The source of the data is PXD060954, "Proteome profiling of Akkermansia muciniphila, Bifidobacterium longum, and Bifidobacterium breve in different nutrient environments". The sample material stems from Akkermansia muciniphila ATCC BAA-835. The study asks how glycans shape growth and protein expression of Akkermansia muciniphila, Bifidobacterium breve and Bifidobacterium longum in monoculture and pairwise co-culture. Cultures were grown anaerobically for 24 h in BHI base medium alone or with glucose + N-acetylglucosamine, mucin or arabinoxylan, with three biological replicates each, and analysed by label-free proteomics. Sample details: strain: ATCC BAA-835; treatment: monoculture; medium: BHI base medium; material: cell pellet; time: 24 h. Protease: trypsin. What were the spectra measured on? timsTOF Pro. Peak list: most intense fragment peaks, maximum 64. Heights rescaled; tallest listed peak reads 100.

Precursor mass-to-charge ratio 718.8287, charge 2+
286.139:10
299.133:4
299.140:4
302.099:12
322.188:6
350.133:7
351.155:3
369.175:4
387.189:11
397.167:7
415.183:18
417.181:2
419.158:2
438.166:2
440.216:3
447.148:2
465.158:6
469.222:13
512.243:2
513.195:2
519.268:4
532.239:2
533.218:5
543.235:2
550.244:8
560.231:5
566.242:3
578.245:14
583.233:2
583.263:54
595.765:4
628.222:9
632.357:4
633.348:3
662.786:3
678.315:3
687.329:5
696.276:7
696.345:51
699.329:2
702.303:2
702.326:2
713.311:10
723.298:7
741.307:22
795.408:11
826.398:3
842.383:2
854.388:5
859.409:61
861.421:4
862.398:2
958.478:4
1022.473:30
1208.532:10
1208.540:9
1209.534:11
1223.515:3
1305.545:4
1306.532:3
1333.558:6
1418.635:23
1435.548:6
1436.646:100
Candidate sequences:
* LDGEYYLNM[+15.9949]FR (very strong)
Monoisotopic mass: 1435.6442 Da
Mass error: -0.9 ppm
Matched intensity: 79%
Backbone bonds with an ion: 8 of 10
Precursor neutral mass: 1435.643 Da
Fragment ions: 322.19: y2; 469.22: y3; 583.26: y4; 696.35: y5; 859.41: y6; 1022.47: y7; 1208.54: y9; 286.14: b3; 415.18: b4; 578.25: b5; 741.31: b6; 854.39: b7; 519.27: y4-CH4SO; 566.24: y4-NH3; 795.41: y6-CH4SO; 842.38: y6-NH3; 958.48: y7-CH4SO; 595.77: y9-H2O^2; 1305.55: y10-H2O; 1306.53: y10-NH3; 397.17: b4-H2O; 560.23: b5-H2O; 723.30: b6-H2O; 387.19: a4; 713.31: a6; 826.40: a7; 1436.65: prec; 302.10: int. DGE; 350.13: int. GEY; 440.22: int. YYL; 465.16: int. DGEY; 513.20: int. GEYY; 1209.53: y9 iso1